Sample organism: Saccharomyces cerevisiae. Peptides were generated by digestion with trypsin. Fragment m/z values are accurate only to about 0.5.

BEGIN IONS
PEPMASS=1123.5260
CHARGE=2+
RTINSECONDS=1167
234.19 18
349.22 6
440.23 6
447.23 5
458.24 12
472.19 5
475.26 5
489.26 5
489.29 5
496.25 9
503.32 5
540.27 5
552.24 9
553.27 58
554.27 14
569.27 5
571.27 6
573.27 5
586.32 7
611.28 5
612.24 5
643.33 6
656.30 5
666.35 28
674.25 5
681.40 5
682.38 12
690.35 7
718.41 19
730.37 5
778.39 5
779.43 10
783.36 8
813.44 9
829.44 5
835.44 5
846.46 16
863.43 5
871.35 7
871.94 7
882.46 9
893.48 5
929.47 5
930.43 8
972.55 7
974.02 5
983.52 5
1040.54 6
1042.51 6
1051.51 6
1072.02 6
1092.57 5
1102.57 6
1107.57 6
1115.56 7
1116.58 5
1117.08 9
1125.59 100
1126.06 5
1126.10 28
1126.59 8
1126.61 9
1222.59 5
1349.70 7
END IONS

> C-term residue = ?
Lysine (K)

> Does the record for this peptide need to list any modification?
Yes, the peptide bears oxidation on M17.

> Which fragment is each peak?
234.19 -> y2 +SK, 349.22 -> y3 +D, 496.25 -> y4 +M[Oxidation], 553.27 -> y5 +G, 666.35 -> y6 +I, 779.43 -> y7 +I, 893.48 -> y8 +N, 1040.54 -> y9 +F, 458.24 -> b5, 586.32 -> b6 +Q, 930.43 -> b9 +SQE, 440.23 -> b5-H2O, 569.27 -> b6-NH3, 656.30 -> b7-NH3, 783.36 -> b8-H2O, 554.27 -> y5 iso1

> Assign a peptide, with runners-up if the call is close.
ANQGSQSQELYFNIIGM[Oxidation]DSK
Probability: 99%
Also possible: -

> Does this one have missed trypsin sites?
None present.